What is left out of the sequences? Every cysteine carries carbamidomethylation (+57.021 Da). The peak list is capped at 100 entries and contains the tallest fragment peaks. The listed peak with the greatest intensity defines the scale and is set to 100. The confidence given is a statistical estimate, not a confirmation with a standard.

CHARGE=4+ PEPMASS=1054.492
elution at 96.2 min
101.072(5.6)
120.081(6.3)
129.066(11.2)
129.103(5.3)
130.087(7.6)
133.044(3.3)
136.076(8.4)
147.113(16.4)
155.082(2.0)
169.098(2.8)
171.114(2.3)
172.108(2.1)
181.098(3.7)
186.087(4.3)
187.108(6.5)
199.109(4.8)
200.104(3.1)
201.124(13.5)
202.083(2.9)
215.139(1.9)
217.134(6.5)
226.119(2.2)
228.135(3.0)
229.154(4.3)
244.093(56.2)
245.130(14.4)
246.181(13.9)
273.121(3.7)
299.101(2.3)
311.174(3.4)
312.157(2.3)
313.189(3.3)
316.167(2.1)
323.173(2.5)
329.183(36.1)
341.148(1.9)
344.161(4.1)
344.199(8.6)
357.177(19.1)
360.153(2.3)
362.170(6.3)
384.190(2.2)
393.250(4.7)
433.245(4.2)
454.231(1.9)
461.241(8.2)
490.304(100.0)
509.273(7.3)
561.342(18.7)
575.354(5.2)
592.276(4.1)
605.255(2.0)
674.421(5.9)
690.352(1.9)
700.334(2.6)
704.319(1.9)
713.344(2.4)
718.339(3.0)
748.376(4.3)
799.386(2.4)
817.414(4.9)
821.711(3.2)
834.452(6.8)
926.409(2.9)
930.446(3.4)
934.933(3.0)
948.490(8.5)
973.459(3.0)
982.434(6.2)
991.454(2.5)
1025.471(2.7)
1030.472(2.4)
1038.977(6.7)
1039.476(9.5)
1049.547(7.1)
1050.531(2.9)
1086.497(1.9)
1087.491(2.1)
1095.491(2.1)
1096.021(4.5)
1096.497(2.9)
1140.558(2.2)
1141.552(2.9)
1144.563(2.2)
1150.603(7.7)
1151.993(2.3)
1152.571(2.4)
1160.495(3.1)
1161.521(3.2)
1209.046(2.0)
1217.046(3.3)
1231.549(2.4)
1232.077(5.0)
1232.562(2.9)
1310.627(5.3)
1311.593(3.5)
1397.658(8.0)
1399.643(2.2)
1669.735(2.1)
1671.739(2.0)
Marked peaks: {"y4": 490.30, "b3": 244.09, "a4": 329.18, "b4": 357.18, "y5": 561.34, "y1": 147.11, "PF internal": 245.13, "y2": 246.18, "IS internal": 201.12, "b2": 129.07, "PFV internal": 344.20, "y8": 948.49, "imm. Y": 136.08, "PTYV internal": 461.24, "y12": 1397.66, "y10": 1150.60, "y1-17": 130.09, "y9": 1049.55, "y7": 834.45, "PF-28 internal": 217.13, "imm. F": 120.08, "PTY internal": 362.17, "y6": 674.42, "a2": 101.07, "y11": 1310.63, "y1-18": 129.10, "b8": 817.41, "PT internal": 199.11, "y3": 393.25, "AN internal": 186.09, "y2-17": 229.15, "PTY-18 internal": 344.16, "PTYVM internal": 592.28, "PT-18 internal": 181.10, "SNA internal": 273.12, "b9-18": 930.45, "imm. C(cam)": 133.04, "b23^2+": 1217.05, "b7": 718.34, "NI internal": 228.14, "SN internal": 202.08, "AP internal": 169.10, "b7-18": 700.33, "b22-17^2+": 1151.99, "VA internal": 171.11, "SNAS internal": 360.15, "APF internal": 316.17, "b5": 454.23}
Proposed peptide: GADIPTYVMGVNEGDYSHEVANIISNASCTTNCLAPFVK, probability 0.99
Modifications: only the fixed ones
Formula: C181H280N48O62S3
Theoretical neutral mass: 4213.9395 Da
Bonds covered: 19 of 38
Protein: Glyceraldehyde-3-phosphate dehydrogenase (AXG93_812s1060, A0A176VZ06)
Protein positions: 217-255
Species: Marchantia polymorpha
Observed mass: 4213.939 Da

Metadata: Source organism: Marchantia polymorpha. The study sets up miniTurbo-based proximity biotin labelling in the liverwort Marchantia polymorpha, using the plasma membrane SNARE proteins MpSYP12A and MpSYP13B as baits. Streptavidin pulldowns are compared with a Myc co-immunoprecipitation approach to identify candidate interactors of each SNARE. The digest was prepared with trypsin. Setup: Q Exactive, HCD.